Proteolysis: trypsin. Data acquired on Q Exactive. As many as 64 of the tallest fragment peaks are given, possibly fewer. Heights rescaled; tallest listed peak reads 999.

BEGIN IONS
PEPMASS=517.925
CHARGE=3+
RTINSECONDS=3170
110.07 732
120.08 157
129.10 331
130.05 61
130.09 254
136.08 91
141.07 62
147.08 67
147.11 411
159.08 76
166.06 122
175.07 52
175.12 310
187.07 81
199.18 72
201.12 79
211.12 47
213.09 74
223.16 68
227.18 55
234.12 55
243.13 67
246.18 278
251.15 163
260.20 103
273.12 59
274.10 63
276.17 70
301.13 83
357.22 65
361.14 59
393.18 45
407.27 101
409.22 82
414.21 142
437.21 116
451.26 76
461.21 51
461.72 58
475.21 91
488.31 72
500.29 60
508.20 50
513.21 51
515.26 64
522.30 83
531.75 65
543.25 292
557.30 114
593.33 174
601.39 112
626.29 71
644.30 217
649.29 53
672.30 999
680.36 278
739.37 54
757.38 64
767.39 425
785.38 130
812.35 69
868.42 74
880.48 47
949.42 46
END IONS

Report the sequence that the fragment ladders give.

The precursor ion at m/z 517.925 carries charge 3+, so its neutral mass is 1550.753 Da.

y series, C-terminal residue first, counted from water plus a proton (19.018):
y1 147.11: +128.09 = K
y2 260.20: +113.09 = L/I
y3 407.27: +147.07 = F
y4 522.30: +115.03 = D
y5 593.33: +71.03 = A
y6 680.36: +87.03 = S
y7 767.39: +87.03 = S
y8 880.48: +113.09 = L/I
Mass difference, last y ion to MH+: 671.28 = an open gap

The b series goes from the N-terminus, and its starting value is a proton (1.007):
b? 414.21: +413.20 = an open gap
b? 543.25: +129.04 = E
b? 672.30: +129.05 = E
b? 785.38: +113.08 = L/I

These steps get as far as <413.20>EELSSADFLK, leaving the gaps open. L is written for L/I.

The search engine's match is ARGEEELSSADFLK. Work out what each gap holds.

- ARGE: calculated 413.202, observed 413.20
Calculated mass 1550.758 Da; observed 1550.753 Da.

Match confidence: near certain
Fragment ions:
y1 147.11
y2 260.20
y3 407.27
y4 522.30
y5 593.33
y6 680.36
y7 767.39
y8 880.48
b4 414.21
b5 543.25
b6 672.30
b7 785.38
y1-H2O 129.10
y1-NH3 130.09
b2-NH3 211.12
a5 515.26
a6 644.30
a7 757.38
internal SA-H2O 141.07
internal SS-CO 147.08
internal SA 159.08
internal SS 175.07
internal LS 201.12
internal EL 243.13
internal SAD 274.10
internal SSAD 361.14
imm. F 120.08
Apparently also in the isolation window: ADIHPDYHLIEVK (3+, m/z 517.27): b2 187.07, y2 246.18, b4 437.21, y4 488.31, y5 601.39, b6 649.29, b8 949.42